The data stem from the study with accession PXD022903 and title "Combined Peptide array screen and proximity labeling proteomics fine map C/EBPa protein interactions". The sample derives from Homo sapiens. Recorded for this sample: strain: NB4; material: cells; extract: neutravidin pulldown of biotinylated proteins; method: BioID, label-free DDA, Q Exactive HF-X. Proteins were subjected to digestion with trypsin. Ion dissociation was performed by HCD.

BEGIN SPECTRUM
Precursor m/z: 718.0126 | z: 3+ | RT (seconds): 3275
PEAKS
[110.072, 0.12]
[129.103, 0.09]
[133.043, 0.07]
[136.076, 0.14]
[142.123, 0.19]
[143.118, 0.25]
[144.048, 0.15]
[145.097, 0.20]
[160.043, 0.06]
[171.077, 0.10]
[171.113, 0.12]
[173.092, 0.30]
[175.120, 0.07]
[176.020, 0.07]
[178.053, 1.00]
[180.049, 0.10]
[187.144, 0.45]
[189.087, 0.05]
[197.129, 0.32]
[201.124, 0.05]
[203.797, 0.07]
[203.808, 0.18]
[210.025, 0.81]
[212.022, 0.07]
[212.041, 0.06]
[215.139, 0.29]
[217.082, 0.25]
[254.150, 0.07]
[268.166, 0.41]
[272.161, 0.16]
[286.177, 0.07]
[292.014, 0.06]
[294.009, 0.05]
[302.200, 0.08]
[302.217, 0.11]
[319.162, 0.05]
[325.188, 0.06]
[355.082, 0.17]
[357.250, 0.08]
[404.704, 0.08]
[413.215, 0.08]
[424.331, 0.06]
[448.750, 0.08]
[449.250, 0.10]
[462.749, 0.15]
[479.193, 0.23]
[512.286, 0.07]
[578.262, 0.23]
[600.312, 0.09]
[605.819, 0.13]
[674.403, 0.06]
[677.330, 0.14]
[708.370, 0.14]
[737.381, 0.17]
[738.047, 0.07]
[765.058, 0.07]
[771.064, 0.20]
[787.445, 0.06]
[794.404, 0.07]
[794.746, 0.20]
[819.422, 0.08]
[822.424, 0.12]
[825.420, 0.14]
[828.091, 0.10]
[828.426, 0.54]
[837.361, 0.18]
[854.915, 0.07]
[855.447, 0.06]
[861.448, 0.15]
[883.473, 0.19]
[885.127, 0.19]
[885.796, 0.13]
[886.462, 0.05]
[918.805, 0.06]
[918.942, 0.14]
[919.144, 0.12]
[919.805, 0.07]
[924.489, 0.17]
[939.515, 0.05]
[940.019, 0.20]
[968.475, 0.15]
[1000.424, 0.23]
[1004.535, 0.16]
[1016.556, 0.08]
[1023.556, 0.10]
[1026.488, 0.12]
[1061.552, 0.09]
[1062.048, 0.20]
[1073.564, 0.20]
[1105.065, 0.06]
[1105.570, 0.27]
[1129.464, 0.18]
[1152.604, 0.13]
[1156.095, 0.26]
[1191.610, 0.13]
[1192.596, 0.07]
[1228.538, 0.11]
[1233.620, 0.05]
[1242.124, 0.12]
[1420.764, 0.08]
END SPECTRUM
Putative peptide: TDVQRPQVVEYC[+57.0215]VVC[+57.0215]GDK - almost certain, 99%
Mods: carbamidomethylation on C12 and carbamidomethylation on C15 | Calculated mass: 2151.0089 Da | Error: +3.3 ppm | Share of listed intensity explained: 23% | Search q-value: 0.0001 | Taxon: Homo sapiens | Stretches of unproven order: T1-D2, P6-Q7, G16-K18
Peaks accounted for:
129.10	y1-H2O
133.04	imm C(cam)
136.08	imm Y
189.09	a2
217.08	b2
319.16	y3
325.19	internal PQV
404.70	b7-NH3++
413.22	b7++
462.75	b8++
479.19	y4
512.29	b9++
578.26	y5
600.31	b5
677.33	y6
825.42	b7
837.36	y7
854.92	y14++
918.94	y15++
924.49	b8
968.48	y16++
1000.42	y8
1023.56	b9
1129.46	y9
1152.60	b10
1228.54	y10